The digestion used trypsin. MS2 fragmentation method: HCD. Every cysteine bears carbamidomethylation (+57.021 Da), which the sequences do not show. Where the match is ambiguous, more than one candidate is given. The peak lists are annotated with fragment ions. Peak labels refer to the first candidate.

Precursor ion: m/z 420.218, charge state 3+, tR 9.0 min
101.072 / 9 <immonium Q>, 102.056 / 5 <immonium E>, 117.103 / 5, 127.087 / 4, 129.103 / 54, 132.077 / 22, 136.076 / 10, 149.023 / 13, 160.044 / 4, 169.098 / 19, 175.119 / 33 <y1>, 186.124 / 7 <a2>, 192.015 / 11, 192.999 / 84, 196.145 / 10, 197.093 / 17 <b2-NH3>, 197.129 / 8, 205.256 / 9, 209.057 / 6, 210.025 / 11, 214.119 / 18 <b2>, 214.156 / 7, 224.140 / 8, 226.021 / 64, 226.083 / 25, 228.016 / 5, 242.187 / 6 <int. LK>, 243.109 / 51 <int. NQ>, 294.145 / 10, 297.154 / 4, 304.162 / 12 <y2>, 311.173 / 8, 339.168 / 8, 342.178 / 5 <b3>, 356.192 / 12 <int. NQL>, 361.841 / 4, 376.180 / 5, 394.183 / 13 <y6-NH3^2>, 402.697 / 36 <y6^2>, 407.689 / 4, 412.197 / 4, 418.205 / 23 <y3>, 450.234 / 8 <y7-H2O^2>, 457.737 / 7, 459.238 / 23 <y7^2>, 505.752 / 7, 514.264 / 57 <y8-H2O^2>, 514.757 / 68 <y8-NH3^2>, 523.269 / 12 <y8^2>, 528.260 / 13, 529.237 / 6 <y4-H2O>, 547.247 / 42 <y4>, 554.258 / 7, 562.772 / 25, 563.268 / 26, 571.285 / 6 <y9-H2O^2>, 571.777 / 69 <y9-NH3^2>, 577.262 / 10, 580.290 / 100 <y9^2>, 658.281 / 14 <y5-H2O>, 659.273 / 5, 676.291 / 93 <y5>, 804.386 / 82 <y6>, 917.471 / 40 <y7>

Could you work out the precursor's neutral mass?
That works out to 1257.632 Da: (m/z − 1.00728) × 3.

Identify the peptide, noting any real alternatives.
VNQLKEENER (99%)

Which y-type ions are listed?
y1, y2, y3, y4, y5, y6, y7, y8 and y9.